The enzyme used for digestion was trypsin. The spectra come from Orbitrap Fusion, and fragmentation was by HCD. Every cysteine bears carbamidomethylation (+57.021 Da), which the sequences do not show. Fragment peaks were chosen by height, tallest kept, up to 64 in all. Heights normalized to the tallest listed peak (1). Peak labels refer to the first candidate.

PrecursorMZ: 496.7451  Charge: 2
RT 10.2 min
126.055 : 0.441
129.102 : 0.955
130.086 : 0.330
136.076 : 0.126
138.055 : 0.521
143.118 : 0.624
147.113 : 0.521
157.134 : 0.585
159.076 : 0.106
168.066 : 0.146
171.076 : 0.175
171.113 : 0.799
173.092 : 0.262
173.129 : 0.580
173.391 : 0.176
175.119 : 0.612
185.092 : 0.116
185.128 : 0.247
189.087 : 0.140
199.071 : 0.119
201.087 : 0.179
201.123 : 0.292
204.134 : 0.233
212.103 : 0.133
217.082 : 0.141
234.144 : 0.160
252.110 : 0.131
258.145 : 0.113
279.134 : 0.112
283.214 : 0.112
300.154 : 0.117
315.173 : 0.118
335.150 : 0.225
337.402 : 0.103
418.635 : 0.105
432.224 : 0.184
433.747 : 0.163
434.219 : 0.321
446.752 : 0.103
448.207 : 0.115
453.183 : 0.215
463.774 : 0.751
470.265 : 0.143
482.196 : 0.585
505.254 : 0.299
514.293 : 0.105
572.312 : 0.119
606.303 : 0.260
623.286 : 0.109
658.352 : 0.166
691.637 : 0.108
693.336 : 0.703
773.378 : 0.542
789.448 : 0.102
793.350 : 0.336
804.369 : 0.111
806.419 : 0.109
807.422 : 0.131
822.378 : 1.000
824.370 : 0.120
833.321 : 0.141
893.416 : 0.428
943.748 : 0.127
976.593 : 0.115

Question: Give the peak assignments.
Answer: y(1) +R at 175.119, y(2) +C at 335.150, y(3) +V at 434.219, y(4) +A at 505.254, y(5) +T at 606.303, y(6) +S at 693.336, y(7) +E at 822.378, y(8) +A at 893.416, b(2) +VA at 171.113, b(3) +E at 300.154, y(7)-H2O at 804.369, a(2) at 143.118

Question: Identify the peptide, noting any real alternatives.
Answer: VAESTAVCR
Assignment confidence: very high, 99%
Not ruled out: nothing close

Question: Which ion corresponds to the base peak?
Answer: It is y(7) at m/z 822.378: the last 7 residues (ESTAVCR), charge 1+.